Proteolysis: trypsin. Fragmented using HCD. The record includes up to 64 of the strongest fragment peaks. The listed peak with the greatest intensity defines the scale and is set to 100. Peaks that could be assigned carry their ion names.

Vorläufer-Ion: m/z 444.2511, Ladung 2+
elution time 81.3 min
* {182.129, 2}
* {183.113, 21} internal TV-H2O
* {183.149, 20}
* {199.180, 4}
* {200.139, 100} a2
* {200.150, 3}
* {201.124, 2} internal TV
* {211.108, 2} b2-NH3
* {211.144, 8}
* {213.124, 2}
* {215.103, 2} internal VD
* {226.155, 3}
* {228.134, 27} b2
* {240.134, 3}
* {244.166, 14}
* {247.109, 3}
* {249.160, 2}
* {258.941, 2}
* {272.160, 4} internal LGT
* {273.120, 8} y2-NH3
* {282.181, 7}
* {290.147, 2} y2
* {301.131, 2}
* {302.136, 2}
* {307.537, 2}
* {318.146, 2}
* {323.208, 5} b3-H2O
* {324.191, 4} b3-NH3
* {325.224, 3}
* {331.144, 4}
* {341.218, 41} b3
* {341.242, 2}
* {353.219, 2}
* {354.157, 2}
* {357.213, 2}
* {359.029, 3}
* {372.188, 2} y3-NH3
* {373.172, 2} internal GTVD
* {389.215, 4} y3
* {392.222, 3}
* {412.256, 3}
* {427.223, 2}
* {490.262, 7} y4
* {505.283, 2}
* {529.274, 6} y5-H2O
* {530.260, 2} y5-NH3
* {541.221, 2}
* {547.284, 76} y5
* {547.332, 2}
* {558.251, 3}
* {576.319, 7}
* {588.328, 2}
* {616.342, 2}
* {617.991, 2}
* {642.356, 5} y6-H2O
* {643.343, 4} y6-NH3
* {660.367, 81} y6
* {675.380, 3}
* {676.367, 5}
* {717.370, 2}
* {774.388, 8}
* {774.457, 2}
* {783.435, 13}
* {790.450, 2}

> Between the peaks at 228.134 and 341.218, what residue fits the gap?
The spacing of 113.084 matches leucine or isoleucine (L/I), whose residue mass is 113.084.

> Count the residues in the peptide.
It has 8 residues.

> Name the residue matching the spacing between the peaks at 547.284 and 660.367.
Difference 113.083, in line with leucine or isoleucine (L/I) (residue mass 113.084).

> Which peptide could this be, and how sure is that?
NLLGTVDR
Conf.: 0.99

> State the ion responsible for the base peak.
m/z 200.139 is labelled a2, which refers to the first 2 residues (NL), charge 1+, minus CO.

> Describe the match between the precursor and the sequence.
By calculation the m/z is 444.2509, which means an error of +0.5 ppm.

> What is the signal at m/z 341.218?
m/z 341.218 is labelled b3, which refers to the first 3 residues (NLL), charge 1+.

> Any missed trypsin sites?
Zero.